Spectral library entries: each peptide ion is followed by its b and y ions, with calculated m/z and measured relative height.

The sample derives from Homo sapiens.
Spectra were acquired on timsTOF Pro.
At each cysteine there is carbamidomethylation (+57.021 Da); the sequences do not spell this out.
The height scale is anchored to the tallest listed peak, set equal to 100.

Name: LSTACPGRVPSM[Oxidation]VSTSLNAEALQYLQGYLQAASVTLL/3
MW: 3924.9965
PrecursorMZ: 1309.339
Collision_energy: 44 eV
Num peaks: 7
346.23 41 y3
532.33 43 y5
603.37 8 y6
686.84 57 b13++
1038.00 100 b20++
1130.06 45 b22++
1263.69 20 y12

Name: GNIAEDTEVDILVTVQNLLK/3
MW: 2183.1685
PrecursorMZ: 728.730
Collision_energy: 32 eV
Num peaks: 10
487.32 100 y4
615.38 54 y5
628.38 31 y11++
714.45 60 y6
815.50 58 y7
914.57 74 y8
929.42 97 b9
1027.65 68 y9
1157.53 64 b11
1369.68 60 b13

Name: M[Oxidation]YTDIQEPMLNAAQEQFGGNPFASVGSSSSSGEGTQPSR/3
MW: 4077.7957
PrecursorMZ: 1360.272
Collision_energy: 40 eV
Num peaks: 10
359.20 29 y3
640.26 29 b5
645.33 81 y6
662.29 100 y14++
768.32 45 b6
774.37 22 y7
897.37 38 b7
1026.96 78 y22++
1238.54 80 b10
1323.58 46 y14

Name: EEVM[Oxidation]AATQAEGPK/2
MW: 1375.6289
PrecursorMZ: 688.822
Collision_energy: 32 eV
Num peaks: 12
358.16 81 b3
430.23 70 y4
505.20 45 b4
576.23 37 b5
629.33 77 y6
647.27 55 b6
730.37 52 y7
801.41 46 y8
872.45 89 y9
876.38 100 b8
1019.48 53 y10
1118.55 35 y11

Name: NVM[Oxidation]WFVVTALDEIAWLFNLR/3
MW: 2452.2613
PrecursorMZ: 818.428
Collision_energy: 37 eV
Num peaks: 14
288.20 16 y2
361.15 63 b3
402.25 88 y3
516.80 81 y8++
547.23 40 b4
549.31 100 y4
662.40 81 y5
694.30 40 b5
793.37 42 b6
848.48 77 y6
892.44 19 b7
919.51 26 y7
993.49 13 b8
1032.60 72 y8

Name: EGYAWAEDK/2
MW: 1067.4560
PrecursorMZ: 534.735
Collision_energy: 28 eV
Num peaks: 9
262.14 34 y2
350.13 35 b3
391.18 29 y3
462.22 100 y4
648.30 77 y5
719.34 68 y6
807.33 12 b7
882.40 21 y7
939.42 31 y8

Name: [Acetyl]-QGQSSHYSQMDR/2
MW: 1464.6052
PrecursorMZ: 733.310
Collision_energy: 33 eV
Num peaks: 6
530.22 88 b5
636.28 59 y5
667.28 97 b6
799.34 48 y6
830.34 100 b7
936.40 66 y7

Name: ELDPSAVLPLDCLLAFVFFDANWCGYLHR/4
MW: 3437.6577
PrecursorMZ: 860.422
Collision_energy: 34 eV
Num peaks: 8
588.33 44 y4
712.35 42 b7
793.35 46 y12++
825.44 100 b8
842.89 98 y13++
916.42 61 y14++
951.94 46 y15++
1008.48 95 y16++